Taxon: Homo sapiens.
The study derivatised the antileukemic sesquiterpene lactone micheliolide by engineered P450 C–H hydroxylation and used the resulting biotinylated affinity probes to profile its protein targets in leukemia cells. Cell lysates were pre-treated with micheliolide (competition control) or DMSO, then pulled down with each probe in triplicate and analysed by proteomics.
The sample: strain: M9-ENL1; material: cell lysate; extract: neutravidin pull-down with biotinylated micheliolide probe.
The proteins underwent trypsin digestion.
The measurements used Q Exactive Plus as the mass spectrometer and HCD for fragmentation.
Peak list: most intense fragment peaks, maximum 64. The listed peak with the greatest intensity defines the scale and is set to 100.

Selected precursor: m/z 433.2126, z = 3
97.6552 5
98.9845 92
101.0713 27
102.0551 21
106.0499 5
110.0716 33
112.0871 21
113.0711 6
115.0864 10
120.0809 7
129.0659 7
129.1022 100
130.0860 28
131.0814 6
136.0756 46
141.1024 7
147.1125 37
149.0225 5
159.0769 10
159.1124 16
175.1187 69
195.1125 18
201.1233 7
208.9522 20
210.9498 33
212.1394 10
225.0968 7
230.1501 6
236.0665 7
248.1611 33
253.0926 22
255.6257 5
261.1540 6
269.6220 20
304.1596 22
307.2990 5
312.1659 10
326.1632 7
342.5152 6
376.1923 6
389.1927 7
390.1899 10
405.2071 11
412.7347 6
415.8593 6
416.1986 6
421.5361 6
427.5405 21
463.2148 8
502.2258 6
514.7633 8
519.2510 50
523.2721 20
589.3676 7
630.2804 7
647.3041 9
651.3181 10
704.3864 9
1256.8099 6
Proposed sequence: DHRELQNTER (prob. 99%)
Modifications: none | Precursor error: -0.8 ppm | Matched intensity: 39% | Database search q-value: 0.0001
Labelled peaks: {"y1": 175.1187, "y2": 304.1596, "y3": 405.2071, "y4": 519.2510, "y5": 647.3041, "y8++": 523.2721, "b2": 253.0926, "b4++": 269.6220, "b5": 651.3181, "b5++": 326.1632, "b6++": 390.1899, "y4-NH3": 502.2258, "y5-NH3": 630.2804, "y8-NH3++": 514.7633, "a2": 225.0968, "precursor-NH3+++": 427.5405, "imm. Q": 101.0713, "imm. E": 102.0551, "imm. H": 110.0716, "imm. R-NH3": 112.0871}